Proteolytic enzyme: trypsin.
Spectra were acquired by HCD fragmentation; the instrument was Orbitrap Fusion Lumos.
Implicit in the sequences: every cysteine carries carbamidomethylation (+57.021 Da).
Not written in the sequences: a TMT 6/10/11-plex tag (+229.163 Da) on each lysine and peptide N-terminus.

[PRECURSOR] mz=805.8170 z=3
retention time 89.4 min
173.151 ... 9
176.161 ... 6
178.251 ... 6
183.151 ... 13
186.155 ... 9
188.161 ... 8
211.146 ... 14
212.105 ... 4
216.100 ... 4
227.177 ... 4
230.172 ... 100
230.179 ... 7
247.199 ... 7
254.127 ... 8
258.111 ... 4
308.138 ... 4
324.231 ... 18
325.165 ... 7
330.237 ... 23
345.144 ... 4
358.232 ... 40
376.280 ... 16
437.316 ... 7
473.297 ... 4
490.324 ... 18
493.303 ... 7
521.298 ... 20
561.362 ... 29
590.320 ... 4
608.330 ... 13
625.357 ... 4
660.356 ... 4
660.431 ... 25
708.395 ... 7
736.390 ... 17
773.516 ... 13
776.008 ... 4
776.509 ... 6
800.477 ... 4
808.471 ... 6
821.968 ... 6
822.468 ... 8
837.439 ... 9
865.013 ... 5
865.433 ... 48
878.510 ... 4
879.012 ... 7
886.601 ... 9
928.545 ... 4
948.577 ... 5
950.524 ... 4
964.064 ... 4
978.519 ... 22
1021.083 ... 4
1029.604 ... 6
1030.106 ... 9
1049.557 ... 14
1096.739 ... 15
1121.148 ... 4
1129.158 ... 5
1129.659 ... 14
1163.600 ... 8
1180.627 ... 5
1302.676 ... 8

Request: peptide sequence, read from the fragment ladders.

The uncharged mass of the precursor at m/z 805.8170 (3+) is 2414.429 Da.

y series | from C-terminus | start H2O + H+ (19.018):
y1 376.280: +357.262 = K(+229.16)
y2 490.324: +114.044 = N
y3 561.362: +71.038 = A
y4 660.431: +99.069 = V
y5 773.516: +113.085 = L/I
y6 886.601: +113.085 = L/I
y8 1096.739: +210.138 = a gap that fits L/I + P (order open)
From the end of the y ladder to the whole peptide (MH+): 1318.70 = an unresolved gap

b series, reading in from the N-terminus, initial value a proton (1.007):
b1 358.232: +357.225 = Q with the terminal +229.16
b2 521.298: +163.066 = Y
b3 608.330: +87.032 = S
b4 736.390: +128.060 = Q
b5 865.433: +129.043 = E
b6 978.519: +113.086 = L/I
b7 1049.557: +71.038 = A
b8 1163.600: +114.043 = N

The complement of y 1096.739 lies 156.10 from b 1163.600: R

The steps fix QYSQELANR(210.138 Da)LLVANK, where a mass stands for residues that they leave open. Mass does not tell L from I, so L stands for either.

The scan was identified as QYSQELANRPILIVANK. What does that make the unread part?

Gap 210.138 -> PI (210.137)
Whole peptide: calculated 2414.405 Da, measured 2414.429.

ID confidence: confident, 99%
Fragment annotation: {"intact tag": 230.172, "b5": 865.433, "b1": 358.232, "y3": 561.362, "y4": 660.431, "a1": 330.237, "b6": 978.519, "b2": 521.298, "y2": 490.324, "int(PIL)": 324.231, "b4": 736.390, "y1": 376.280, "y8": 1096.739, "int(PI)": 211.146, "b7": 1049.557, "int(PI-CO)": 183.151, "b3": 608.330, "y5": 773.516, "y16²⁺ M+1": 1030.106, "a5": 837.439, "y6": 886.601, "b9-NH3": 1302.676, "b12²⁺ M+1": 822.468, "b8": 1163.600, "a4": 708.395, "a2": 493.303, "b13²⁺ M+1": 879.012, "int(PILI)": 437.316, "y12²⁺ M+1": 776.509, "y16²⁺": 1029.604, "b12²⁺": 821.968, "b3-H2O": 590.320, "b9²⁺": 660.356, "int(IL)": 227.177, "int(SQE)": 345.144, "y12²⁺": 776.008, "y2-NH3": 473.297, "int(QE)": 258.111, "a6": 950.524, "b13²⁺": 878.510, "int(SQ)": 216.100}